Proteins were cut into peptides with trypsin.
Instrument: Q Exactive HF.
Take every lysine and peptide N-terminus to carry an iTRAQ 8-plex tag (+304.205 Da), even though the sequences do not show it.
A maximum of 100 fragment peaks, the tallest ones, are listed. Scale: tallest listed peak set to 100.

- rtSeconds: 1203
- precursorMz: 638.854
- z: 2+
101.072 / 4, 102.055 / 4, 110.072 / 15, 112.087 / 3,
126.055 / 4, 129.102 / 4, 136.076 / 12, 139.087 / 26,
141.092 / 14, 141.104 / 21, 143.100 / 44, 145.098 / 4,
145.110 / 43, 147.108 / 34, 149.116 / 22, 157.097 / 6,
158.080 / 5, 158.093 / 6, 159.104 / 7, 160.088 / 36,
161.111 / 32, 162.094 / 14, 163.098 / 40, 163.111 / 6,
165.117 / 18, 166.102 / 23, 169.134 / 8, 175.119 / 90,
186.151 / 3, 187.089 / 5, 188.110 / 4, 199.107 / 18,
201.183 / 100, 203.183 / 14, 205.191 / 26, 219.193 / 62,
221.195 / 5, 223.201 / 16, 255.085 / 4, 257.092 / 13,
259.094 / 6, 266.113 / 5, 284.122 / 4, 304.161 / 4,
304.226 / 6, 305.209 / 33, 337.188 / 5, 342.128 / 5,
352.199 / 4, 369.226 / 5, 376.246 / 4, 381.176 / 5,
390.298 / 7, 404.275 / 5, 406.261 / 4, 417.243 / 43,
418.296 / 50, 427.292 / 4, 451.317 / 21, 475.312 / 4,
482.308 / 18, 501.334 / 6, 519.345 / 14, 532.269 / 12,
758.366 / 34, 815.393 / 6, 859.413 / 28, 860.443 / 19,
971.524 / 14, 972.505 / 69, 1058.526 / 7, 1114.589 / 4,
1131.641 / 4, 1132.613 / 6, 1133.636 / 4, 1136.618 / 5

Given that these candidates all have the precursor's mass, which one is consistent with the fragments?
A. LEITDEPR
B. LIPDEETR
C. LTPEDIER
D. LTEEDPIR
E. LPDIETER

Final answer: C, LTPEDIER.

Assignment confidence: 0.99
Fragment annotation: imm E 102.055, imm R-NH3 112.087, y1-NH3 158.093, y1 175.119, y2 304.161, PED internal 342.128, a1 390.298, y3 417.243, b1 418.296, b2-H2O 501.334, b2 519.345, y4 532.269, y6 758.366, y7 859.413